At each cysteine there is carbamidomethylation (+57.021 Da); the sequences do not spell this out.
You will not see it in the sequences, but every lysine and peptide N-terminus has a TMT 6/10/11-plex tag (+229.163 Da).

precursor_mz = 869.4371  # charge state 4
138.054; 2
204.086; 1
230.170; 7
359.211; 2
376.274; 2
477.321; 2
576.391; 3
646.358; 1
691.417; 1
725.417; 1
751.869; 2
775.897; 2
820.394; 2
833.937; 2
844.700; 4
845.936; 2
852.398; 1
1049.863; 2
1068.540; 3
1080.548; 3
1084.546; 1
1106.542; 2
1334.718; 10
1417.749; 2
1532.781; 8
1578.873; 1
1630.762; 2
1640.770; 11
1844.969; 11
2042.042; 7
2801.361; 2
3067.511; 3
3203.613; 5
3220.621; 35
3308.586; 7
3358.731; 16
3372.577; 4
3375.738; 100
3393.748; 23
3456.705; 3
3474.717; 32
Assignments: intact tag at 230.170, b1 at 359.211, y1 at 376.274, y2 at 477.321, y3 at 576.391, b4 at 646.358, y4 at 691.417, y9++ at 725.417, b8 at 1334.718, b9-H3PO4 at 1417.749, b10-H3PO4 at 1532.781, y10 at 1578.873, b10 at 1630.762, y12 at 1844.969, b19-H3PO4 at 2801.361, parent at 3474.717
Top hit: ETSVSKEDT(ph)DHEEKASNEDVTK
Match confidence: 90%
Competing matches: ETSVS(ph)KEDTDHEEKASNEDVTK, 5%
Too few site-determining ions to place the modification firmly.
Formula: C131[13C]16H241N32[15N]4O57P; Bonds covered: 10 of 21; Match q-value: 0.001; From protein: PC4 and SFRS1-interacting protein (PSIP1, O75475); Protein positions: 114-135; Neutral mass: 3473.719 Da; Order not shown by the fragments: T2-V4, S5-D8, T9-D10, H11-E12, K14-E18

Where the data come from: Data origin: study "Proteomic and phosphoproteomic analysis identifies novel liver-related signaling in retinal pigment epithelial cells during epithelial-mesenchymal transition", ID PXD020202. Sample: Homo sapiens. Sample conditions: strain: hiPSC-derived retinal pigment epithelium (from IMR-90 fibroblast iPSCs); material: cells. Proteolysis was carried out with trypsin. Measurements were performed with Q Exactive as the instrument. Processing: isotope clusters collapsed and converted to charge 1; other peaks left as measured.